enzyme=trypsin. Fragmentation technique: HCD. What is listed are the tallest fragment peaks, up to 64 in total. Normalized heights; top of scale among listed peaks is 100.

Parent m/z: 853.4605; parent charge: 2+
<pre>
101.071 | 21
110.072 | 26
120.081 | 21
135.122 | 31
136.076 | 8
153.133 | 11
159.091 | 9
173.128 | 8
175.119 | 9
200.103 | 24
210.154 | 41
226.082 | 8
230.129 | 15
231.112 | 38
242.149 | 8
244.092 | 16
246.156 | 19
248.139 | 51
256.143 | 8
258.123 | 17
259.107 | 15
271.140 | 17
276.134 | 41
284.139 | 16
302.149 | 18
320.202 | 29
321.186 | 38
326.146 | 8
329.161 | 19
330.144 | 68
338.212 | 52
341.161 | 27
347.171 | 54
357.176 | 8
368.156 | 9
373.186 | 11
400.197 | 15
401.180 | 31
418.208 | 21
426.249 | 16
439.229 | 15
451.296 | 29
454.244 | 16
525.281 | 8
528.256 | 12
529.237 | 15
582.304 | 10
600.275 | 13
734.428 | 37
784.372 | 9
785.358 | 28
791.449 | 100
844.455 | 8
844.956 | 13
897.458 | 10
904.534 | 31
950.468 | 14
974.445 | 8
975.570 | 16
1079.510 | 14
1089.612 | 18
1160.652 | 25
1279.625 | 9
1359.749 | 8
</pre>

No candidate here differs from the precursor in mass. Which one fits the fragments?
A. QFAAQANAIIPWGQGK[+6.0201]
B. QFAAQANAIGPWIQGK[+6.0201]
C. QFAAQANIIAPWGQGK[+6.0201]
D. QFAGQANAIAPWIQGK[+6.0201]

Which one? B, QFAAQANAIGPWIQGK[+6.0201]. Matching the b and y ions to the spectrum gives 12 for A, 14 for B, 10 for C and 8 for D.

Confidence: 0.99
Fragment ions:
ion	m/z
y1	153.133
y2	210.154
y3	338.212
y4	451.296
y6	734.428
y7	791.449
y8	904.534
y9	975.570
y10	1089.612
y11	1160.652
y13	1359.749
b2	276.134
b3	347.171
b4	418.208
y1-H2O	135.122
y3-H2O	320.202
y3-NH3	321.186
b2-H2O	258.123
b2-NH3	259.107
b3-H2O	329.161
b3-NH3	330.144
b4-H2O	400.197
b4-NH3	401.180
b5-H2O	528.256
b5-NH3	529.237
b6-NH3	600.275
b8-H2O	784.372
b8-NH3	785.358
b9-H2O	897.458
a1	101.071
a2	248.139
precursor-H2O 2+	844.455
AQ internal	200.103
IQ internal	242.149
PW-CO internal	256.143
AAQ internal	271.140
PW internal	284.139
GPW internal	341.161
IGPW internal	454.244
PWIQ internal	525.281
PWIQG internal	582.304
imm. F	120.081
imm. W	159.091
precursor-H2O 2+ M+1	844.956